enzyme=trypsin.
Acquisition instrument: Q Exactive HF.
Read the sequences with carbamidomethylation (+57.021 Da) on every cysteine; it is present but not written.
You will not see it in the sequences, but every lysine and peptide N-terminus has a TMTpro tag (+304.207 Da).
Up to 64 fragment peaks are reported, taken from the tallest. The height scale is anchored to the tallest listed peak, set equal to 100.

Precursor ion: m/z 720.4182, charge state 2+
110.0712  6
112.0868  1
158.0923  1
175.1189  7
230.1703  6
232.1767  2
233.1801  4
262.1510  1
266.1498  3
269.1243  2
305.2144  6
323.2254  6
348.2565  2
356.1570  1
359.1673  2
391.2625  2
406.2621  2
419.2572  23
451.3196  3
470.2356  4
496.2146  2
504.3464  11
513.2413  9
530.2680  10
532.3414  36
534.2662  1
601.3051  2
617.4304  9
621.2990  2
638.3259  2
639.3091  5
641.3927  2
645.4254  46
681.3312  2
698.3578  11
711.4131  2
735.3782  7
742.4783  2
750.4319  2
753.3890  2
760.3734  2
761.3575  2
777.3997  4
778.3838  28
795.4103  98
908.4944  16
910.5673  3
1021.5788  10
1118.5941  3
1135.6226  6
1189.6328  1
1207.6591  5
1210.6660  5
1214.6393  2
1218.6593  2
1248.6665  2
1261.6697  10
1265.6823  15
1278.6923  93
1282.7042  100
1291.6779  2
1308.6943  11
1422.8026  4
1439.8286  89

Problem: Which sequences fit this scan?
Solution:
#1 NLLPPAPGNSR 99%

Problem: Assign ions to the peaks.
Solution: y8 (795.4103), precursor (1439.8286), b3 (645.4254), b2 (532.3414), y8-NH3 (778.3838), b1 (419.2572), y9 (908.4944), a2 (504.3464), y7 (698.3578), y5 (530.2680), y10 (1021.5788), a3 (617.4304), y5-NH3 (513.2413), y1 (175.1189), tag ion (305.2144), y8-H2O (777.3997), b6 (910.5673), int PPA (266.1498), y6 (601.3051), a1 (391.2625), int PGN (269.1243), precursor-H2O++ (711.4131), y7-NH3 (681.3312), b4 (742.4783), y3-NH3 (359.1673), int PGNS (356.1570), y1-NH3 (158.0923), y2 (262.1510), int PPAPGN (534.2662), imm. R-NH3 (112.0868)